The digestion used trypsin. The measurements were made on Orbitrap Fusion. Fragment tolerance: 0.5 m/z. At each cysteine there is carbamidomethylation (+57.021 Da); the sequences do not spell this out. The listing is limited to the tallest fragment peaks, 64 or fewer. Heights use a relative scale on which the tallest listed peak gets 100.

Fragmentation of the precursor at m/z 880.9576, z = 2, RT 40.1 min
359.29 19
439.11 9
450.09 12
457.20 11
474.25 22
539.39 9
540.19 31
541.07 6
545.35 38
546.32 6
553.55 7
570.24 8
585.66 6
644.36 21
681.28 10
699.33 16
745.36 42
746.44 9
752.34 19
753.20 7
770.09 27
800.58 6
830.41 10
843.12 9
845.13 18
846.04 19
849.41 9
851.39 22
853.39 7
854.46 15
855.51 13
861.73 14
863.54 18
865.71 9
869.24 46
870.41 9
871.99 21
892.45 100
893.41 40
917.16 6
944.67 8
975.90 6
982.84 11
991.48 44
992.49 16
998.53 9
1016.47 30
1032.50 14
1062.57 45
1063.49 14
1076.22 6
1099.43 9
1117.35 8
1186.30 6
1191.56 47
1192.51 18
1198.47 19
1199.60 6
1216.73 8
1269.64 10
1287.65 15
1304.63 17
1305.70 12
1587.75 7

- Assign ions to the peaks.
  y3 359.29; y4 474.25; y5 545.35; y6 644.36; y7 745.36; y8 892.45; y9 991.48; y10 1062.57; y11 1191.56; y12 1304.63; y15++ 830.41; b4 457.20; b5 570.24; b6 699.33; b8 869.24; b9 1016.47; b11 1216.73; b12 1287.65; b4-H2O 439.11; b6-H2O 681.28; b7-H2O 752.34; b8-H2O 851.39; b9-H2O 998.53; b10-H2O 1099.43; b12-H2O 1269.64; prec-H2O++ 871.99; y5 isotope 546.32; y7 isotope 746.44; b7-H2O isotope 753.20; b8 isotope 870.41; y8 isotope 893.41; y9 isotope 992.49; y10 isotope 1063.49; y11 isotope 1192.51; y12 isotope 1305.70

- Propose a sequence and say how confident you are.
  TPEELEAVFTVADALR
Posterior probability: 0.99